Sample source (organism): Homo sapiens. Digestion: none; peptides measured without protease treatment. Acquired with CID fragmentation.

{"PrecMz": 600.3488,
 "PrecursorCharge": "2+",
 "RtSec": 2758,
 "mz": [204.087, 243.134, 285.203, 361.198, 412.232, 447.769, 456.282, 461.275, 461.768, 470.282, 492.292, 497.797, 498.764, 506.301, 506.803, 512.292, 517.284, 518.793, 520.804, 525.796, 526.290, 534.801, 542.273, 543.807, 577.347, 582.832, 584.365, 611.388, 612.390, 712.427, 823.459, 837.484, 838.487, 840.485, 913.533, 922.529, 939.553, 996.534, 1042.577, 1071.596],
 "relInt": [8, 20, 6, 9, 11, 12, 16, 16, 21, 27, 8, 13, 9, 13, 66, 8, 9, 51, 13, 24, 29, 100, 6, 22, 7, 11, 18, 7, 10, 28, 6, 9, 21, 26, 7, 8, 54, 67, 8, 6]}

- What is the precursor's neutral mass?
  Neutral mass = 2 × (m/z − 1.00728) = 1198.683 Da.

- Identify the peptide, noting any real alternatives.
  KRLWQQVEL (prob. 0.99)

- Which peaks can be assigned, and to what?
  243.134 (y2-H2O), 285.203 (b2), 412.232 (b6-NH3 2+), 461.275 (b7-H2O 2+), 461.768 (b7-NH3 2+), 470.282 (b7 2+), 525.796 (b8-H2O 2+), 526.290 (b8-NH3 2+), 534.801 (b8 2+), 542.273 (int(WQQV)), 584.365 (b4), 712.427 (b5), 823.459 (b6-NH3), 840.485 (b6), 922.529 (b7-NH3), 939.553 (b7), 1071.596 (y8)

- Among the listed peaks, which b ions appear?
  b2, b4, b5, b6, b7 and b8.